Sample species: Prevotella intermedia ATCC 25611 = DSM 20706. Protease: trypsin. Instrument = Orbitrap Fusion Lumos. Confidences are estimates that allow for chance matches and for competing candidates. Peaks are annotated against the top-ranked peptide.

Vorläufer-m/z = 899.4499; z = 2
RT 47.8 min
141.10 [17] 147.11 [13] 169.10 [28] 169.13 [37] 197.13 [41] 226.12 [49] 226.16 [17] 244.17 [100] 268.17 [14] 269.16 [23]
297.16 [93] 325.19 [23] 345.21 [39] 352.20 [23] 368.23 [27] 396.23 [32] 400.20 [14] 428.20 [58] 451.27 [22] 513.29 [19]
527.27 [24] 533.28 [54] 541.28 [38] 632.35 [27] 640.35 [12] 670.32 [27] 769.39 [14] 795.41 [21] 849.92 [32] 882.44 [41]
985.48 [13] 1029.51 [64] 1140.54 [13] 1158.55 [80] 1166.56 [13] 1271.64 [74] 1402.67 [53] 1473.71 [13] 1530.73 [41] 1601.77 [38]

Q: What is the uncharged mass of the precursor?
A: The neutral mass is 1796.885 Da, from (m/z − 1.00728) × 2.

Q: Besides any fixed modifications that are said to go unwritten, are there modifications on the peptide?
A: No.

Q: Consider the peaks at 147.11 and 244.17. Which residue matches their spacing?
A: Between the peaks lies a gap of 97.06, matching proline (P), for which the residue mass is 97.05.

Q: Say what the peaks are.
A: 147.11 [y1 +K], 244.17 [y2 +P], 345.21 [y3 +T], 533.28 [y5 +GM], 632.35 [y6 +V], 795.41 [y7 +Y], 882.44 [y8 +S], 1029.51 [y9 +F], 1158.55 [y10 +E], 1271.64 [y11 +L], 1402.67 [y12 +M], 1473.71 [y13 +A], 1530.73 [y14 +G], 1601.77 [y15 +A], 849.92 [y16(2+) +P], 197.13 [b2 +VP], 268.17 [b3 +A], 325.19 [b4 +G], 396.23 [b5 +A], 527.27 [b6 +M], 640.35 [b7 +L], 769.39 [b8 +E], 1166.56 [b11 +FSY], 226.16 [y2-18], 1140.54 [y10-18], 985.48 [b10-18], 169.13 [a2], 368.23 [a5], 141.10 [PA-28 internal], 169.10 [PA internal], 226.12 [PAG internal], 297.16 [PAGA internal], 428.20 [PAGAM internal], 541.28 [PAGAML internal]

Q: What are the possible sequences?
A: VPAGAMLEFSYVGMTPK
Chance of being right: 0.99

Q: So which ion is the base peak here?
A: It is y2 at m/z 244.17: the last 2 residues (PK), charge 1+.

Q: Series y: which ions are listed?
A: y1, y2, y3, y5, y6, y7, y8, y9, y10, y11, y12, y13, y14, y15 and y16.

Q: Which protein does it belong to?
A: TonB-dependent receptor plug domain protein/RagA protein (PIOMA14_I_1589, A0A0S3UKS1), residues 68 to 84 (shared; other genes: 13).